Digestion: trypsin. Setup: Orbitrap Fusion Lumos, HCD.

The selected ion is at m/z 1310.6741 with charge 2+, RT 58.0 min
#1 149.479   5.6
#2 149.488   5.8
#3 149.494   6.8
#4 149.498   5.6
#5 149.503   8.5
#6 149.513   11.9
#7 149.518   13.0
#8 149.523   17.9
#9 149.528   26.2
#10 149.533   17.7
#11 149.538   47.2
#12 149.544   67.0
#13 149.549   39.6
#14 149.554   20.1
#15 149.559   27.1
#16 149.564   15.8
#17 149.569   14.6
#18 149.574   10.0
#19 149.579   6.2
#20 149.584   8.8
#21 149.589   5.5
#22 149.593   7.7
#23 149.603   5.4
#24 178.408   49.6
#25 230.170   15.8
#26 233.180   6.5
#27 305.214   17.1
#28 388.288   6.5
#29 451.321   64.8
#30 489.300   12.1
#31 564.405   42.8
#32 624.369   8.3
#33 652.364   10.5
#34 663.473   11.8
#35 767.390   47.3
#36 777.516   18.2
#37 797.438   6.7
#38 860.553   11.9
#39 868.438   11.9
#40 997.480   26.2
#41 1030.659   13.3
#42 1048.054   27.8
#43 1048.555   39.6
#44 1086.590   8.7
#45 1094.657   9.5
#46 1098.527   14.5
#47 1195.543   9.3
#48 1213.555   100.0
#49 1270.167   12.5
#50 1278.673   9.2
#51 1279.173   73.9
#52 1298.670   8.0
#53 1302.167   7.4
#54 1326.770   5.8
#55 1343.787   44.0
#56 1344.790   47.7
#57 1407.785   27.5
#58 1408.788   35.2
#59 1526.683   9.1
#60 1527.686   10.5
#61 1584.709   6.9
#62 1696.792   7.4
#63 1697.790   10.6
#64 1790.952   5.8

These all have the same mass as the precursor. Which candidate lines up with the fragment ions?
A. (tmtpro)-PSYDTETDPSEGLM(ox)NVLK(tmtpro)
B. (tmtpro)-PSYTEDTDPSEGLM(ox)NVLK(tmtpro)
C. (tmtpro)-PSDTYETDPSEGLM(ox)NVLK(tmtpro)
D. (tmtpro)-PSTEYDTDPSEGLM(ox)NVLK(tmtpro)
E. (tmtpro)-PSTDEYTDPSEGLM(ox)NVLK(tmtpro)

Best fit: A
b and y ions matched in the spectrum: 15 for A, 13 for B, 13 for C, 12 for D and 12 for E.

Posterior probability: 99%
Fragment matches: 451.321 y(1) | 564.405 y(2) | 663.473 y(3) | 777.516 y(4) | 1094.657 y(7) | 1407.785 y(10) | 489.300 b(2) | 652.364 b(3) | 767.390 b(4) | 868.438 b(5) | 997.480 b(6) | 1098.527 b(7) | 1213.555 b(8) | 1526.683 b(11) | 1696.792 b(13) | 860.553 y(5)-CH4SO | 1030.659 y(7)-CH4SO | 1343.787 y(10)-CH4SO | 1195.543 b(8)-H2O | 624.369 a(3) | 1278.673 p-CH4SO^2+ | 1302.167 p-NH3^2+ | 305.214 intact tag | 1344.790 y(10)-CH4SO isotope | 1408.788 y(10) isotope | 1527.686 b(11) isotope | 1697.790 b(13) isotope